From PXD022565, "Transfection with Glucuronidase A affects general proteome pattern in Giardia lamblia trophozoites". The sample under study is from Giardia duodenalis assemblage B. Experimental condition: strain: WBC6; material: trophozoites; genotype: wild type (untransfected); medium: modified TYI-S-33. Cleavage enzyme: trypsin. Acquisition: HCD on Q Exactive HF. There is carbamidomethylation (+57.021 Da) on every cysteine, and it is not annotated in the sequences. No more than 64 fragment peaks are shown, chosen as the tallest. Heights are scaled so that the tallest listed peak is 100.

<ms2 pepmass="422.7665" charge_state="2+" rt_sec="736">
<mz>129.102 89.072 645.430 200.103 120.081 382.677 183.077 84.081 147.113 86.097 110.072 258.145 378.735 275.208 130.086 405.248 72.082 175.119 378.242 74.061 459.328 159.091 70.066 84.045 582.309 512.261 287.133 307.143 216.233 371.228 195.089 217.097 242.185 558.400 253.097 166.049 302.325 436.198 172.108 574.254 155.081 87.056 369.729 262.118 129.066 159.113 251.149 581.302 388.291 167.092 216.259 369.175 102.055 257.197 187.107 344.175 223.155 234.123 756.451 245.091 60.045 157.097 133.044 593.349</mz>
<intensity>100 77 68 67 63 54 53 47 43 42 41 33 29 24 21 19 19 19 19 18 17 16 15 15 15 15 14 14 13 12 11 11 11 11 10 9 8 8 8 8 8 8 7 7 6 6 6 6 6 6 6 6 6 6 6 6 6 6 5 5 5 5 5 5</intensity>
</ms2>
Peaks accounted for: 147.113 [y1], 275.208 [y2], 388.291 [y3], 459.328 [y4], 558.400 [y5], 645.430 [y6], 200.103 [b2], 287.133 [b3], 129.102 [y1-H2O], 130.086 [y1-NH3], 257.197 [y2-H2O], 378.242 [y7-H2O^2+], 378.735 [y7-NH3^2+], 183.077 [b2-NH3], 369.175 [b4-NH3], 172.108 [a2], 258.145 [internal-SVA], 371.228 [internal-SVAL], 60.045 [immonium S], 72.082 [immonium V], 84.045 [immonium Q-NH3], 84.081 [immonium K-NH3], 86.097 [immonium L/I]
Possible sequences: {"AQSVALKK": "99%"}
Molecular formula: C37H69N11O11; Calculated mass: 843.5178 Da; Precursor error: +0.8 ppm; Intensity explained: 54%; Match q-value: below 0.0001